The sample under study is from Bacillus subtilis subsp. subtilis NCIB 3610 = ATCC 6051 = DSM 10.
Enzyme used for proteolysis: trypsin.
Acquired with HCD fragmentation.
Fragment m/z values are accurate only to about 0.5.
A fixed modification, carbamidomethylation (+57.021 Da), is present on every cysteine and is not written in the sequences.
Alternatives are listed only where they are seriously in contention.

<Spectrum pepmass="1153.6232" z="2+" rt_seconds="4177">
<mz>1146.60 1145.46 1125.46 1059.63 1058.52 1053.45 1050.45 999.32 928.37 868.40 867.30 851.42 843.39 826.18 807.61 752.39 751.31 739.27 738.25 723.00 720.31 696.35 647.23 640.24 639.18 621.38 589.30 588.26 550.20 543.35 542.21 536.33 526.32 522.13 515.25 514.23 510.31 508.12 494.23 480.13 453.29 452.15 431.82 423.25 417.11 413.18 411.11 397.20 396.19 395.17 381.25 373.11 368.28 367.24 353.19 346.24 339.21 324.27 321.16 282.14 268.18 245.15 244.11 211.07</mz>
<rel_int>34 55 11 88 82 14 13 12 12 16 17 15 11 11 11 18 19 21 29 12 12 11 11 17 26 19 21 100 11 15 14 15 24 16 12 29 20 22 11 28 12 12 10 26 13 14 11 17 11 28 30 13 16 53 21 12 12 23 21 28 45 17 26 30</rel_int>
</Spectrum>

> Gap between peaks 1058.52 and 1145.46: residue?
Subtraction gives 86.94, which matches the residue mass of serine (S) (87.03).

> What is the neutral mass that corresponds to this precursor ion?
From (m/z − 1.00728) × 2 we get 2305.232 Da.

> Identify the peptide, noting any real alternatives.
EDAPLIVLFYSPPLYPAVSSK (98%)

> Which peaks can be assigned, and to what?
321.16,y3
395.17,b4-H2O
413.18,b4
508.12,b5-H2O
526.32,b5
588.26,y6
589.30,y6 isotope
621.38,b6-H2O
639.18,b6
720.31,b7-H2O
738.25,b7
751.31,y7
851.42,b8
1058.52,y10
1145.46,y11
1146.60,y11 isotope

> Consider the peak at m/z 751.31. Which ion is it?
The signal at m/z 751.31 corresponds to y7, namely the last 7 residues (YPAVSSK), charge 1+.

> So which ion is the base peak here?
m/z 588.26: y6, the last 6 residues (PAVSSK), charge 1+.

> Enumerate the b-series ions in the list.
b4, b5, b6, b7 and b8.

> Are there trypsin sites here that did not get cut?
Zero missed sites.